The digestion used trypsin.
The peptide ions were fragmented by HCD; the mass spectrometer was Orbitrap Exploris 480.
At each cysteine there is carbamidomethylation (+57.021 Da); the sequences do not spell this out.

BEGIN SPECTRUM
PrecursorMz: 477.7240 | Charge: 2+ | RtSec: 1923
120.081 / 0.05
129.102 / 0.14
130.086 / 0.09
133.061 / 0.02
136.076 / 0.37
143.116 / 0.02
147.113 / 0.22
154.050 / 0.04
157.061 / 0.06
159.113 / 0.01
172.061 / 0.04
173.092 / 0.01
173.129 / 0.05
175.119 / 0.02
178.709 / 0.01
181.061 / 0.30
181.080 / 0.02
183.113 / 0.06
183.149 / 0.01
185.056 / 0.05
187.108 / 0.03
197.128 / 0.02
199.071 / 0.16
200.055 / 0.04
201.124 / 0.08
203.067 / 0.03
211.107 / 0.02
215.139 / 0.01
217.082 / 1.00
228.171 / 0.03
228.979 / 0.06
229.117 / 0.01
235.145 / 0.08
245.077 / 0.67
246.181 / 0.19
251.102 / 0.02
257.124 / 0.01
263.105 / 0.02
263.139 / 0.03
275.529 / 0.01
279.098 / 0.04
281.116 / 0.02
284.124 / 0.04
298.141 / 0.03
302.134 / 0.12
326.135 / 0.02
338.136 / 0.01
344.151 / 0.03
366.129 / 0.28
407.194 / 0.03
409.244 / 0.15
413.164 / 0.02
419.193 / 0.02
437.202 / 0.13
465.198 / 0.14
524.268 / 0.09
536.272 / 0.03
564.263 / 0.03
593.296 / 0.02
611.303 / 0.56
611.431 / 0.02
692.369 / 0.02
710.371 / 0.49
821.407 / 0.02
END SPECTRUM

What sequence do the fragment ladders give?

Taking the precursor at m/z 477.7240 with its charge of 2+, we get a neutral mass of 953.433 Da.

y ladder as read from the C-terminus, with water plus a proton (19.018) as the base:
y1 147.113: +128.095 = K
y2 246.181: +99.068 = V
y3 409.244: +163.063 = Y
y4 524.268: +115.024 = D
y5 611.303: +87.035 = S
y6 710.371: +99.068 = V
What remains between the final y ion and the whole peptide (MH+)? 244.07 = a gap (could be D + E, or M(+15.99) + P, in either order)

These singly charged ions give only part of the sequence: <gap 244.07>VSDYVK.

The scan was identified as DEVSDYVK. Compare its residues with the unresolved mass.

244.07: DE, 244.070 by calculation
The peptide's calculated mass is 953.434 Da.

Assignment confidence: confident, 99%
Assigned peaks:
y1-H2O: 129.102
y1-NH3: 130.086
Y immonium: 136.076
y1: 147.113
int(VS-CO): 159.113
int(SD-H2O): 185.056
int(VS): 187.108
int(EV-CO): 201.124
int(SD): 203.067
int(EV-H2O): 211.107
a2: 217.082
y2-H2O: 228.171
int(EV): 229.117
int(YV-CO): 235.145
b2: 245.077
y2: 246.181
int(DY-CO): 251.102
int(YV): 263.139
int(DY): 279.098
int(VSD-H2O): 284.124
int(VSD): 302.134
b3-H2O: 326.135
int(SDY): 366.129
y3: 409.244
b4-H2O: 413.164
int(VSDY): 465.198
y4: 524.268
y5-H2O: 593.296
y5: 611.303
y6: 710.371
y7-H2O: 821.407